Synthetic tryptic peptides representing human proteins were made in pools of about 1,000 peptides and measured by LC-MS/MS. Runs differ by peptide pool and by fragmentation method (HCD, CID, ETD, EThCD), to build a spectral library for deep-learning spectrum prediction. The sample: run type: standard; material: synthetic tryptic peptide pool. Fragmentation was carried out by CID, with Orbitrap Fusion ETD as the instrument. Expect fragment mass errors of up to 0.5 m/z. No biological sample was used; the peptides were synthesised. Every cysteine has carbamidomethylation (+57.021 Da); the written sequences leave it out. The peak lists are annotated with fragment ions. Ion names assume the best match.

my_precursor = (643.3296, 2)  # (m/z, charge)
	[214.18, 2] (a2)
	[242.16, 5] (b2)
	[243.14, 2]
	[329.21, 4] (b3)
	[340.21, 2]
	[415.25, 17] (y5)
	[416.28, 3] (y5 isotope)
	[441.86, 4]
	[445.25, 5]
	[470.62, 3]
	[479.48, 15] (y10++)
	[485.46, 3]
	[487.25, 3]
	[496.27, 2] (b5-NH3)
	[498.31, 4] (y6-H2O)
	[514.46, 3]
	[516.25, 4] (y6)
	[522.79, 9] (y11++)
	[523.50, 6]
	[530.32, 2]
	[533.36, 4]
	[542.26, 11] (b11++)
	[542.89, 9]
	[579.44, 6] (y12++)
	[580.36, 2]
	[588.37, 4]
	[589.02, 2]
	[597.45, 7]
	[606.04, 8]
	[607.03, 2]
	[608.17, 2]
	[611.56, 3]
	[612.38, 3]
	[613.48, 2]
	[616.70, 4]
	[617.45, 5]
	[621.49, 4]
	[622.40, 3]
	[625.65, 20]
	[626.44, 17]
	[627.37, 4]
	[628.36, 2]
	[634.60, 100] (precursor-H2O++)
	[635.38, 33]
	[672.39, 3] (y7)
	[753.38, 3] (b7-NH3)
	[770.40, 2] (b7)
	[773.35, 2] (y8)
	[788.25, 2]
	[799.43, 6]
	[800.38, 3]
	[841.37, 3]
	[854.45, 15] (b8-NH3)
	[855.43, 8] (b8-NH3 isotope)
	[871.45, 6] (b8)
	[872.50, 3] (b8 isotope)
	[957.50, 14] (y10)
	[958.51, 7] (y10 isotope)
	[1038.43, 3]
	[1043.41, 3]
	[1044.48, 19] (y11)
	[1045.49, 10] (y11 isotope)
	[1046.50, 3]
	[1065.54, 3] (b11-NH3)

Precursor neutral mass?
Applying (m/z − 1.00728) × 2 yields 1284.645 Da.

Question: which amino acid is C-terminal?
Glycine (G).

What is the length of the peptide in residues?
Length: 13 residues.

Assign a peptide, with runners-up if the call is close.
QISPSTRTPGGQG (0.99)

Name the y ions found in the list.
y5, y6, y7, y8, y10, y11 and y12.